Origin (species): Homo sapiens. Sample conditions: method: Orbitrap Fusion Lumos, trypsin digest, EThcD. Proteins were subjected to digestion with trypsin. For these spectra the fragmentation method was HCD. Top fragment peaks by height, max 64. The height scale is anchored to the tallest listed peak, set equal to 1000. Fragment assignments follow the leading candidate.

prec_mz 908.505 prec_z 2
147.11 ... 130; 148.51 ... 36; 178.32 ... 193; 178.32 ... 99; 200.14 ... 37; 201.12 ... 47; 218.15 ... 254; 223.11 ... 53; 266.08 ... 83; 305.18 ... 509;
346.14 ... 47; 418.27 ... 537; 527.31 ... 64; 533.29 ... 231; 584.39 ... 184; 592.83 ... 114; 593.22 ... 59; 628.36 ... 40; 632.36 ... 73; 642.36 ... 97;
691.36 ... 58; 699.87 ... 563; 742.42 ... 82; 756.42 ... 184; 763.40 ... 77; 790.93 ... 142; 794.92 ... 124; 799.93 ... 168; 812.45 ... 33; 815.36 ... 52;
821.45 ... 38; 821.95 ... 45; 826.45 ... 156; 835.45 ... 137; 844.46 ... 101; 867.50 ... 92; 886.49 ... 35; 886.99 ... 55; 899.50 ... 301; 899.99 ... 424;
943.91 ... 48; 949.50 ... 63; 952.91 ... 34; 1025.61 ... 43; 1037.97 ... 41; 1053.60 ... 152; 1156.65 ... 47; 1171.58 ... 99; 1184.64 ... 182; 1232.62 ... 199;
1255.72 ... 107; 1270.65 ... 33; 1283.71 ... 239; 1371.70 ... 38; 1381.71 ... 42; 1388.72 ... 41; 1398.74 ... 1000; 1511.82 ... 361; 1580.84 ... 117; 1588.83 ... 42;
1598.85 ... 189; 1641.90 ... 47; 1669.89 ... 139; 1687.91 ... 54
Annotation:
y1 147.11
y2-H2O 200.14
y2-NH3 201.12
y2 218.15
y3 305.18
int MVN[Deamidated] 346.14
y4 418.27
b10^2+ 527.31
y5 533.29
b5 584.39
b11^2+ 592.83
y6 632.36
b12^2+ 642.36
b13-NH3^2+ 691.36
b13^2+ 699.87
b14^2+ 756.42
y7 763.40
b15-H2O^2+ 790.93
y15^2+ 794.92
b15^2+ 799.93
b16-H2O^2+ 826.45
b16^2+ 835.45
y16^2+ 844.46
b8 867.50
precursor-H2O^2+ 899.50
precursor-NH3^2+ 899.99
y9 949.50
a10 1025.61
b10 1053.60
a11 1156.65
b11 1184.64
y12 1232.62
a12 1255.72
b12 1283.71
y13-NH3 1371.70
b13-NH3 1381.71
y13 1388.72
b13 1398.74
b14 1511.82
b15-H2O 1580.84
y15 1588.83
b15 1598.85
a16 1641.90
b16 1669.89
y16 1687.91
Sequence: KVTVRPGESVMVN[Deamidated]ISAK
How sure: almost certain
Could also be: none close
PTMs: deamidation on N13
Chemical formula: C78H138N22O25S
Calculated mass: 1814.9924 Da
Cleavages seen: 12 of 16
Neutral mass: 1814.995 Da
Order not fixed by the main ion series: T3-V4, P6-E8, S9-V10